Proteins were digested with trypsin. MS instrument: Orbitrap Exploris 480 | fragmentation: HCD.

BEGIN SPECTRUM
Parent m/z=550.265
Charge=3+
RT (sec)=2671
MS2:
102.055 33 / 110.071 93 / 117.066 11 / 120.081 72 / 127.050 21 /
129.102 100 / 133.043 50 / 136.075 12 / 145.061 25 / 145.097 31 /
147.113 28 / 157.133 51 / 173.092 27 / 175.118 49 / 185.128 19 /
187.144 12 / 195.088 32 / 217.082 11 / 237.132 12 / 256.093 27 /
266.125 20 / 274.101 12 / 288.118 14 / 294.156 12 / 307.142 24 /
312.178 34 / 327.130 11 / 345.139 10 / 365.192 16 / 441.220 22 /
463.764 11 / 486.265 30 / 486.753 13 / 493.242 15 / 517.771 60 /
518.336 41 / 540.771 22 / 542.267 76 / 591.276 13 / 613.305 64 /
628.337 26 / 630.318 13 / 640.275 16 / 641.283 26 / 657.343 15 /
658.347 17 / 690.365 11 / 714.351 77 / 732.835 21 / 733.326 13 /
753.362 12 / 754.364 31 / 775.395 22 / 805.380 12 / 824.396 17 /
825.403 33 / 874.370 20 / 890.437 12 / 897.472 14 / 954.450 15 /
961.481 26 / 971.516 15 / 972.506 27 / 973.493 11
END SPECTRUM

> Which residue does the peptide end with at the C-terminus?
Arginine, R.

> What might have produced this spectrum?
ALKEADFC[Carbamidomethyl]TATEHR
How sure: 0.99

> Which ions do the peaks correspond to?
* 102.06 = imm. E
* 110.07 = imm. H
* 120.08 = imm. F
* 133.04 = imm. C(cam)
* 157.13 = a2
* 175.12 = y1
* 185.13 = b2
* 312.18 = y2
* 441.22 = y3
* 542.27 = y4
* 613.31 = y5
* 628.34 = b6
* 714.35 = y6
* 732.84 = y12²⁺
* 775.40 = b7
Likely interfering peptide: GSEALM[Oxidation]SVC[Carbamidomethyl]K/2 at m/z 549.25, with b2 145.06, y1 147.11, b3 274.10, y2 307.14, b4 345.14, y4 493.24, y5 640.28, y6 753.36, y7 824.40